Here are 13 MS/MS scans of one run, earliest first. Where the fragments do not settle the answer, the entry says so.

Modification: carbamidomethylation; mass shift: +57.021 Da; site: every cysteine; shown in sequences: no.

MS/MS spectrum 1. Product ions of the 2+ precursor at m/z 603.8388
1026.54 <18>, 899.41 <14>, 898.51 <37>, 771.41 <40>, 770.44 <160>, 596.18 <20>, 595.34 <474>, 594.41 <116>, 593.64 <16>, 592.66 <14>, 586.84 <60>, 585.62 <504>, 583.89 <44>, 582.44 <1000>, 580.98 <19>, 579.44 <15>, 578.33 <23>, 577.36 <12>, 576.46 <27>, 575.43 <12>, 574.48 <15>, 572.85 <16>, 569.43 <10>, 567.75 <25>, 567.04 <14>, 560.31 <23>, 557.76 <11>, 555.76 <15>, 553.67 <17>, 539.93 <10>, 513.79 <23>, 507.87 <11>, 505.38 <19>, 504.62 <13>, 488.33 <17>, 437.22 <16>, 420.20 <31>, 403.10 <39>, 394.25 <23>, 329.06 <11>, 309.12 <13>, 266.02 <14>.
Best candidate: (carb)-HQKPVLTGQR
How sure: tentative, 40%
Runners-up: nothing close
Assigned peaks:
- y7, 770.44
- y8, 898.51
- y9(2+), 513.79
- b3-NH3, 420.20
- precursor-H2O(2+), 594.41
- y7 M+1, 771.41
- y8 M+1, 899.41

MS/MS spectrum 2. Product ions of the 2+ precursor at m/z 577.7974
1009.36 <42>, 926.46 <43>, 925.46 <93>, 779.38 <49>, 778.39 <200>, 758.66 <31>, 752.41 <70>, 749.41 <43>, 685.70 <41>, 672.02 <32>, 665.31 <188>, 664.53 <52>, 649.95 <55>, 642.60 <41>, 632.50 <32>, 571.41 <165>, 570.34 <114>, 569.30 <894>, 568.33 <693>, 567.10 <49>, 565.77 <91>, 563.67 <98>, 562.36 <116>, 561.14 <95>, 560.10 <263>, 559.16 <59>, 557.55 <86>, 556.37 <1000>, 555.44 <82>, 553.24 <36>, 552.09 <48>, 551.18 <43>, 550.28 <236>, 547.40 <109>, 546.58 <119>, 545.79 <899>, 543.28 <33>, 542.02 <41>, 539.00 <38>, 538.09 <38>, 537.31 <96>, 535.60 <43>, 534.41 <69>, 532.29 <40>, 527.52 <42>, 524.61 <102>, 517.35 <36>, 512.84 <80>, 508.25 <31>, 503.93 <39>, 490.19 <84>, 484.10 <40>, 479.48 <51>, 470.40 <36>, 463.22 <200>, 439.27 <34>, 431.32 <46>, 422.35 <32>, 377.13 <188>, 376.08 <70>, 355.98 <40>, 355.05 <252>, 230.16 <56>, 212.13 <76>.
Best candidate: (carb)-SVFLDQM(ox)KK
How sure: fairly confident, 85%
Runners-up: nothing close
Mods: carbamylation on the N-terminus and oxidation on M7 | Monoisotopic mass: 1153.5801 Da | Mass error: +0.1 ppm
Assigned peaks:
- y3, 422.35
- y4, 550.28
- y5, 665.31
- y6, 778.39
- y7, 925.46
- y7(2+), 463.22
- y8(2+), 512.84
- b2, 230.16
- b3, 377.13
- b4, 490.19
- y4-H2O, 532.29
- b2-H2O, 212.13
- precursor-H2O(2+), 568.33
- y4 M+1, 551.18
- y6 M+1, 779.38
- y7 M+1, 926.46

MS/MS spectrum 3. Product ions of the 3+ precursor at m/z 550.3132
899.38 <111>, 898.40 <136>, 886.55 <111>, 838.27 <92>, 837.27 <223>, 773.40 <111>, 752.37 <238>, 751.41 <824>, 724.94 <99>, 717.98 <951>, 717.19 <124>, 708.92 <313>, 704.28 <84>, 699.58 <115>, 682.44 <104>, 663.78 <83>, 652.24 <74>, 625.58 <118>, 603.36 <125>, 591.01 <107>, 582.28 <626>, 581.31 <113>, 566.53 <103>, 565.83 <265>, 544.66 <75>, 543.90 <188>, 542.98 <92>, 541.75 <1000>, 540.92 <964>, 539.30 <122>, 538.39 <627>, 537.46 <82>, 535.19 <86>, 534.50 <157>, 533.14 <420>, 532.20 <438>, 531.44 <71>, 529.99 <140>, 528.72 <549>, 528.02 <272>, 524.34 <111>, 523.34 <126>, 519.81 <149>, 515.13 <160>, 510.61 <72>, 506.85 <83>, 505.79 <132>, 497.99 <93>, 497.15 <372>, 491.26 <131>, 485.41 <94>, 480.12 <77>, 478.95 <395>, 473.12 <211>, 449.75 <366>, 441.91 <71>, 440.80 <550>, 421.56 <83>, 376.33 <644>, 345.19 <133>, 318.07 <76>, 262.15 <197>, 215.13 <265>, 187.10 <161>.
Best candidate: TLPPATSTEPSVILSK(+8)
How sure: fairly confident, 90%
Runners-up: nothing close
Mods: a heavy SILAC label on K16 | Monoisotopic mass: 1647.9175 Da | Mass error: +0.2 ppm
Assigned peaks:
- y7, 751.41
- y8(2+), 440.80
- y9(2+), 491.26
- y10(2+), 535.19
- y14(2+), 717.98
- b2, 215.13
- b6, 581.31
- b9, 898.40
- b9(2+), 449.75
- b11(2+), 541.75
- b12-H2O(2+), 582.28
- a2, 187.10
- b8-H2O(2+) or y7(2+), 376.33
- y7 M+1, 752.37

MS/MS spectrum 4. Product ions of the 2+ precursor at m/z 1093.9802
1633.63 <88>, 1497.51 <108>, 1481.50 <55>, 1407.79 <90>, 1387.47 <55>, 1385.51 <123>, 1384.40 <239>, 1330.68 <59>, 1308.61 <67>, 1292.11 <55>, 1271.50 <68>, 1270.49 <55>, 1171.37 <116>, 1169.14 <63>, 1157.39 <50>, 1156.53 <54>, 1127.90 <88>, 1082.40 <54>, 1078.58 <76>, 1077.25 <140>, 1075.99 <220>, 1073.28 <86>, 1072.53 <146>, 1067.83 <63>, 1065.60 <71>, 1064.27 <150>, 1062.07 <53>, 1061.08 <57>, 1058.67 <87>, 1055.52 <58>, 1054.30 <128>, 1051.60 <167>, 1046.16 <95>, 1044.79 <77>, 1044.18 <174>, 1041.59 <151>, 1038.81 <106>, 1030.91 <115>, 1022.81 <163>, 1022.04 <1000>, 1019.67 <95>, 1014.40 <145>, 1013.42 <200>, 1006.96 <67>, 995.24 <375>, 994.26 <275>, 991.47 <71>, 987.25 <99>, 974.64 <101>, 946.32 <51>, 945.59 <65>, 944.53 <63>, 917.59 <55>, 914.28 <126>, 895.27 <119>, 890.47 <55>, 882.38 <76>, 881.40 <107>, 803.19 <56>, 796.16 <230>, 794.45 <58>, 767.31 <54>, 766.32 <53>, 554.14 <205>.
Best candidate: (carb)-TSQNSELNNM(ox)QDLVEDYK
How sure: fairly confident, 85%
Runners-up: nothing close
Mods: carbamylation on the N-terminus and oxidation on M10 | Monoisotopic mass: 2185.9434 Da | Mass error: +1.1 ppm
Assigned peaks:
- y4, 554.14
- y6, 766.32
- y7, 881.40
- y9, 1156.53
- y10, 1270.49
- y11, 1384.40
- y12, 1497.51
- y15(2+), 914.28
- y17(2+), 1022.04
- b7, 803.19
- b14, 1633.63
- y8-H2O, 991.47
- y7 M+1, 882.38
- y11 M+1, 1385.51

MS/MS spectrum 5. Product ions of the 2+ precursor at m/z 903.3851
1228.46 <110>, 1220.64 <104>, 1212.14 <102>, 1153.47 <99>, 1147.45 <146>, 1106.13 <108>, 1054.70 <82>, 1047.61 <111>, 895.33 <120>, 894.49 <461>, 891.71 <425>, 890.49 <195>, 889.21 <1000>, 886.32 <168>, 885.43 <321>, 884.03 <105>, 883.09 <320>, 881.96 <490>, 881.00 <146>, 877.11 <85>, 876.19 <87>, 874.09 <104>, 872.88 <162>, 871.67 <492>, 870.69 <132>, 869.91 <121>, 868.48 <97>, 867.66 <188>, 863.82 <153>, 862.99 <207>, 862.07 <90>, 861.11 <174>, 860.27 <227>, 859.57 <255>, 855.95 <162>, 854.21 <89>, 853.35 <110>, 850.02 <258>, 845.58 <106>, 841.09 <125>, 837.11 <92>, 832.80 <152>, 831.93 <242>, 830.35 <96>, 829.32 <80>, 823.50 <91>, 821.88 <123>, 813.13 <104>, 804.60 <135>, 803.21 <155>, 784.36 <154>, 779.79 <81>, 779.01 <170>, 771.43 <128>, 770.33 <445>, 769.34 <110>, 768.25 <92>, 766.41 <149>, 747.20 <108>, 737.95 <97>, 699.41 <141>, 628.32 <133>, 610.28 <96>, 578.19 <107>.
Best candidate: no reliable match

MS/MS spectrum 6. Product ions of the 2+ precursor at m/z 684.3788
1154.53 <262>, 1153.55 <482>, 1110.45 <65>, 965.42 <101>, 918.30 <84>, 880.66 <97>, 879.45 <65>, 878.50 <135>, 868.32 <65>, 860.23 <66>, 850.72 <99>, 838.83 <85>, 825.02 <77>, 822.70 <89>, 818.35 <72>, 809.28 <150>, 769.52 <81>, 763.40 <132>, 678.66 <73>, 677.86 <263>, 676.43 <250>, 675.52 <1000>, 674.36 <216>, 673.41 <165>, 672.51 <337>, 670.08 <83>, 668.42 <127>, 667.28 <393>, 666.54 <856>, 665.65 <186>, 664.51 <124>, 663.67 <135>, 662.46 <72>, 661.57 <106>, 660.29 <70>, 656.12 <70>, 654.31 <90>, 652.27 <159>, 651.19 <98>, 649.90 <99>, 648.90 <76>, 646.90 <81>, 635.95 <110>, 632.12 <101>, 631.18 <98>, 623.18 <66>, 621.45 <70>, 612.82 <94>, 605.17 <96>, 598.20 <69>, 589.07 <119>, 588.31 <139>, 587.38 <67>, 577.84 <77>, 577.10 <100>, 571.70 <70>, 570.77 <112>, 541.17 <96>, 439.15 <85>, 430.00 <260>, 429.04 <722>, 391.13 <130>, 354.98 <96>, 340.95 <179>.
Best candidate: TISTSDPAEVLVK(+8)
How sure: tentative, 50%
Runners-up: nothing close
Assigned peaks:
- y6, 666.54
- y7, 763.40
- y8, 878.50
- y9, 965.42
- y11, 1153.55
- b6, 605.17
- b6-H2O, 587.38
- precursor-H2O(2+), 675.52
- y8 M+1, 879.45
- y11 M+1, 1154.53

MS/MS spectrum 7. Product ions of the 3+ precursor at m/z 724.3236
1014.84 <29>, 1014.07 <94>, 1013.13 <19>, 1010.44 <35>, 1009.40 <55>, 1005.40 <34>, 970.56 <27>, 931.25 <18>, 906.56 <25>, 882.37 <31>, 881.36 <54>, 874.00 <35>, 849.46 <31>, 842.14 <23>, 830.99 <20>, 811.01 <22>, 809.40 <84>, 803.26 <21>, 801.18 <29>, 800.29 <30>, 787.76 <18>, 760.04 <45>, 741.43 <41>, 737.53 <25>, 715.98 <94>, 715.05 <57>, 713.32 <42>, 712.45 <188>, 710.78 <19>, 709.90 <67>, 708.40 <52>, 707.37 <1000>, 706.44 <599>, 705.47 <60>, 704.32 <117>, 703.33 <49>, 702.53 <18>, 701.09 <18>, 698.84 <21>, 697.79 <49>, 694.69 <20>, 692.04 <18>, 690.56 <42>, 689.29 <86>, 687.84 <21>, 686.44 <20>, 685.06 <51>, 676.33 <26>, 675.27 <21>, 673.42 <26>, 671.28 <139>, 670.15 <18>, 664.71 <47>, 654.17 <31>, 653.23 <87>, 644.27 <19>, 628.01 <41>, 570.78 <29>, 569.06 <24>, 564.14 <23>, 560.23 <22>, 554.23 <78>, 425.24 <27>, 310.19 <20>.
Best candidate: (carb)-TSQNSELNNMQDLVEDYK
How sure: doubtful, 35%
Runners-up: nothing close
Assigned peaks:
- y2, 310.19
- y3, 425.24
- y4, 554.23
- y5, 653.23
- y7, 881.36
- y8, 1009.40
- y9(2+), 570.78
- y12(2+), 741.43
- y14(2+), 849.46
- y16(2+), 970.56
- y17(2+), 1014.07
- b7, 803.26
- b14(2+), 809.40
- y5 M+1, 654.17
- y7 M+1, 882.37
- y8 M+1, 1010.44

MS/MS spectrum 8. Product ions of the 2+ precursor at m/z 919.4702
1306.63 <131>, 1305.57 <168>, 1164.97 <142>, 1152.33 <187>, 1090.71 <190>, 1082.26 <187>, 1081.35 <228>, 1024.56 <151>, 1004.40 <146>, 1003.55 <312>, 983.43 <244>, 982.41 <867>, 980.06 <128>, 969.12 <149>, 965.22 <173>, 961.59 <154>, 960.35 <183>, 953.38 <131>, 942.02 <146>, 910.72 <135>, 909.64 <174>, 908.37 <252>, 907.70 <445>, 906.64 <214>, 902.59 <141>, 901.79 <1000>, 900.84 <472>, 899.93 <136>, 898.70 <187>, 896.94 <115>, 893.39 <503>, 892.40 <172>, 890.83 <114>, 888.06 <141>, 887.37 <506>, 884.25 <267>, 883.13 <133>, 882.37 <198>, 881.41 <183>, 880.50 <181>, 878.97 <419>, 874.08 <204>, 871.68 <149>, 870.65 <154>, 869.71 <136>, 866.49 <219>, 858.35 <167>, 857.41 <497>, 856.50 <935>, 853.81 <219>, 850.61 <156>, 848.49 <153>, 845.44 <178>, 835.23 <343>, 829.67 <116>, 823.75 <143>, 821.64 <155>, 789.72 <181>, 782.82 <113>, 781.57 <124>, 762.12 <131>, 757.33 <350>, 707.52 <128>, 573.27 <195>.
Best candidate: QYAPLLAVFSSQGQSEL
How sure: tentative, 50%
Runners-up: nothing close
Assigned peaks:
- y8, 835.23
- y9, 982.41
- y10, 1081.35
- y11, 1152.33
- b5, 573.27
- b7, 757.33
- b8, 856.50
- b9, 1003.55
- b10, 1090.71
- b12, 1305.57
- b8 M+1, 857.41
- y9 M+1, 983.43
- b9 M+1, 1004.40
- y10 M+1, 1082.26
- b12 M+1, 1306.63

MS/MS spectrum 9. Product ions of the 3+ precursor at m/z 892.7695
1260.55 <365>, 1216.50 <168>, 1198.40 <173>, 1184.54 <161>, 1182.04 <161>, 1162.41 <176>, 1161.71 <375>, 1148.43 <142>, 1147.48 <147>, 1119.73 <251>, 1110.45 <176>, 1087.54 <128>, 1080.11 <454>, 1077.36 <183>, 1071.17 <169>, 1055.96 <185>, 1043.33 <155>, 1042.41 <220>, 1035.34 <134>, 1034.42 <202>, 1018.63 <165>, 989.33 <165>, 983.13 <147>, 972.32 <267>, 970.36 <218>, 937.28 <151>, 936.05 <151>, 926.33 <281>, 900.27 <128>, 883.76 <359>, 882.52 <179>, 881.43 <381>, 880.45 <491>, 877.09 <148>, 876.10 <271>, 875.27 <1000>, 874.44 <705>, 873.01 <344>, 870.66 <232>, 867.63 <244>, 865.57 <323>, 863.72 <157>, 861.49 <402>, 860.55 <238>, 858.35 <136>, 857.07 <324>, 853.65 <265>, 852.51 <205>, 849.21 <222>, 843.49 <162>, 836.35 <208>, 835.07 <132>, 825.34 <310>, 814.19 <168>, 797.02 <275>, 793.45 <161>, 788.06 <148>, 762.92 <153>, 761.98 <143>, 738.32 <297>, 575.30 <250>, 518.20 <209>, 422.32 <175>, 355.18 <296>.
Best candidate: IGWSLTTSGMLLGEEEFSYGYSLK(+8)
How sure: fairly confident, 90%
Runners-up: nothing close
Mods: a heavy SILAC label on K24 | Monoisotopic mass: 2675.2920 Da | Mass error: -2.0 ppm
Assigned peaks:
- y3, 355.18
- y4, 518.20
- y5, 575.30
- y6, 738.32
- y7, 825.34
- y8, 972.32
- b10, 1034.42
- b11, 1147.48
- b12, 1260.55
- b17(2+), 926.33
- b18(2+), 970.36
- b20(2+), 1080.11
- b21(2+), 1161.71
- b19-H2O(2+), 1042.41
- b20-H2O(2+), 1071.17
- b10 M+1, 1035.34

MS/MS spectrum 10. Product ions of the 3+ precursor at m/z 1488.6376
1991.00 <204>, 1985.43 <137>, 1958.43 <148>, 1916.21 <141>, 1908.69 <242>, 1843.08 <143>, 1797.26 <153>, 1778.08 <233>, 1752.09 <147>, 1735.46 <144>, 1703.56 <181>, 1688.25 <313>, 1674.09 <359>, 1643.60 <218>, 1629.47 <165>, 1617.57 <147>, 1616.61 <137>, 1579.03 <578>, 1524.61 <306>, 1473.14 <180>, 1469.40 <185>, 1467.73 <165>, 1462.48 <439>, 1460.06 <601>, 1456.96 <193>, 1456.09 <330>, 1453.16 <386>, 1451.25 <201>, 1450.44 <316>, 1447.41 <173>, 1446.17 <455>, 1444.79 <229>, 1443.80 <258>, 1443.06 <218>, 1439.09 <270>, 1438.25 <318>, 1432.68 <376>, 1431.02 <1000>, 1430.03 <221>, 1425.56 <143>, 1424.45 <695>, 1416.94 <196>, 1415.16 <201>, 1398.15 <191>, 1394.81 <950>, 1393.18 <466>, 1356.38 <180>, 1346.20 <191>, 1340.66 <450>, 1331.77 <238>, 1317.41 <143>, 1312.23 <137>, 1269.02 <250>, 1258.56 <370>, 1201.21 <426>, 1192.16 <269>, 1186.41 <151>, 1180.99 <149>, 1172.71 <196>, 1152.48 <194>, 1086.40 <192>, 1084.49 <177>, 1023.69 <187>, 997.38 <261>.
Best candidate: NQPYIDDEWSGLNGLSSADPNSDWNAPAEEWGNWVDEER isolated at M+1
How sure: doubtful, 30%
Runners-up: NQPYIDDEWSGLN(deam)GLSSADPNSDWNAPAEEWGNWVDEER (doubtful, 10%)
Assigned peaks for the leading candidate:
- y13, 1616.61
- y19(2+), 1152.48
- y20(2+), 1201.21
- y21(2+), 1258.56
- b22(2+), 1180.99
- b24(2+), 1331.77
- b26(2+), 1424.45
- b34(2+), 1908.69
- b35(2+), 1958.43
- y20-H2O(2+), 1192.16
- b26-H2O(2+), 1415.16
- y13 M+1, 1617.57

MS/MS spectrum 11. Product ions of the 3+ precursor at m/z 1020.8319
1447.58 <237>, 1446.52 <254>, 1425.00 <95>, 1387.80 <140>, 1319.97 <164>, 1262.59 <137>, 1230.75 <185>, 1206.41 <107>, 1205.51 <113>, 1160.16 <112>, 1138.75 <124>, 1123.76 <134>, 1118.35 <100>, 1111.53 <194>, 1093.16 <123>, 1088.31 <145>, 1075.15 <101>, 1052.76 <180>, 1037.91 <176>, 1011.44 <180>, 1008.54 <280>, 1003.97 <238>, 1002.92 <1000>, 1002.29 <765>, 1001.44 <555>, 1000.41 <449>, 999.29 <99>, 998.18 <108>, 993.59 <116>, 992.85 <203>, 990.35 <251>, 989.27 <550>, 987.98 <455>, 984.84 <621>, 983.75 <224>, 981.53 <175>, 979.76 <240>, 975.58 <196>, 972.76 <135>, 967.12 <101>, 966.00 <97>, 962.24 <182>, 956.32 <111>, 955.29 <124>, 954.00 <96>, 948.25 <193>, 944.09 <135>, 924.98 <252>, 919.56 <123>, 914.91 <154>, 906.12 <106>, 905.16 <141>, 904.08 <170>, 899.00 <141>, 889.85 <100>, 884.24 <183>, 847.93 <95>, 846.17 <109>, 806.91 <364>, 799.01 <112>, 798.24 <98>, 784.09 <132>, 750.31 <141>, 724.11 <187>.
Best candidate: none found

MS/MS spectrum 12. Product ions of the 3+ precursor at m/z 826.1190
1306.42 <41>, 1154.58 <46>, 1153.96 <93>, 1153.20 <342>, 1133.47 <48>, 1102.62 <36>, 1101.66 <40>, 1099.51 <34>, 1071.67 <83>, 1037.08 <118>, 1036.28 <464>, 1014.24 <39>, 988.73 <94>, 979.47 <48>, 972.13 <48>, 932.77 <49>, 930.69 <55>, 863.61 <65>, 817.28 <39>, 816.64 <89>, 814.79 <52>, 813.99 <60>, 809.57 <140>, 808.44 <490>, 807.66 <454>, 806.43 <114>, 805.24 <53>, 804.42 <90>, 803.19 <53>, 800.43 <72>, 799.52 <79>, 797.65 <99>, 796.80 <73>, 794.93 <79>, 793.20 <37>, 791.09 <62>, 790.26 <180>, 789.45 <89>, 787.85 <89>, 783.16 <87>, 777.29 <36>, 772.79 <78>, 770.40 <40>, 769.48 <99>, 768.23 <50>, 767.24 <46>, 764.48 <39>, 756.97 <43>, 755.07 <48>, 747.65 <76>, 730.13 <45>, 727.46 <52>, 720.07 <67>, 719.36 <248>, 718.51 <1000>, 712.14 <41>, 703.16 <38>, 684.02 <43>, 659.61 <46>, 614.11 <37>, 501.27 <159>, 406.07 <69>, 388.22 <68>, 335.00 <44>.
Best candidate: (carb)-QYAPLLAVFSSQGQSELILLQK
How sure: fairly confident, 85%
Runners-up: nothing close
Mods: carbamylation on the N-terminus | Monoisotopic mass: 2475.3373 Da | Mass error: -0.9 ppm
Assigned peaks:
- y4, 501.27
- y6, 727.46
- y9, 1071.67
- y14(2+), 789.45
- y19(2+), 1036.28
- y21(2+), 1153.20
- b2, 335.00
- b3, 406.07
- b10, 1133.47
- b18(2+), 988.73
- b20(2+), 1101.66

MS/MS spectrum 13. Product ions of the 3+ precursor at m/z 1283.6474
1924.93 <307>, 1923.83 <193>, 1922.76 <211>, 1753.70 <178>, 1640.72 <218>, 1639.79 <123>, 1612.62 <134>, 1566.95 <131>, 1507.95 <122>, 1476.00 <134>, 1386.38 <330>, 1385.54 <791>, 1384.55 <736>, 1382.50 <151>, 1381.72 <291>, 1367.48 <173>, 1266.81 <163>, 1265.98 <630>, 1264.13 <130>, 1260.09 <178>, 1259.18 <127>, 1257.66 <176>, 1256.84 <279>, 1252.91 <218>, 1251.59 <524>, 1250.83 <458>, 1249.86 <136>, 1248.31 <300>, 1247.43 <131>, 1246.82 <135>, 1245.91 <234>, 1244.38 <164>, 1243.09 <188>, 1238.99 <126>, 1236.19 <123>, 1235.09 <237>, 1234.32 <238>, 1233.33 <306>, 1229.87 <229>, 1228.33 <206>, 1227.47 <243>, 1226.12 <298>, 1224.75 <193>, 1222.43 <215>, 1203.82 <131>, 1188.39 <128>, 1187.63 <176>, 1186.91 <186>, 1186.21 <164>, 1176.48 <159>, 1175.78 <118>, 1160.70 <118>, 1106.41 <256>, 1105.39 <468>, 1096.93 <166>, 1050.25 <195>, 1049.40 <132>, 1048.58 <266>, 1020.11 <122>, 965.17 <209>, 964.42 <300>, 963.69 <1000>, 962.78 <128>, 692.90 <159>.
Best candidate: NSEAAMLQELN(deam)FGAYLGLPAFLLPLNQEDNTNLAR
How sure: tentative, 55%
Runners-up: NSEAAMLQ(deam)ELNFGAYLGLPAFLLPLNQEDNTNLAR (doubtful, 10%); N(deam)SEAAMLQELNFGAYLGLPAFLLPLNQEDNTNLAR (doubtful, 10%)
The doubt is over which residue is modified.
Assigned peaks for the leading candidate:
- y12, 1384.55
- y12(2+), 692.90
- y17(2+), 963.69
- y18(2+), 1020.11
- y19(2+), 1048.58
- y20(2+), 1105.39
- y21(2+), 1186.91
- y22(2+), 1222.43
- y23(2+), 1250.83
- y25(2+), 1381.72
- y28(2+), 1566.95
- b15, 1640.72
- b16, 1753.70
- b18(2+), 962.78
- b22(2+), 1176.48
- b23(2+), 1233.33

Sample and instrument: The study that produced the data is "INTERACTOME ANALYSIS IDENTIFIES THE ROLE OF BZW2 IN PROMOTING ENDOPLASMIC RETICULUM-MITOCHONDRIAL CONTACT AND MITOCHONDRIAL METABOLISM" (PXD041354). The sample under study is from Homo sapiens. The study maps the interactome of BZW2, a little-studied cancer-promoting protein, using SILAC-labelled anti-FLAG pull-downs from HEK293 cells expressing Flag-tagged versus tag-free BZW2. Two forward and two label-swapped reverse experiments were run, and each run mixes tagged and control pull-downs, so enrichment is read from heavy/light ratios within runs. Sample details: strain: HEK293; material: cells; genotype: stable BZW2 expression; extract: anti-FLAG immunoprecipitation. Peptides were generated by digestion with trypsin. MS instrument: Orbitrap Fusion | fragmentation: CID. Fragment tolerance: 0.5 m/z.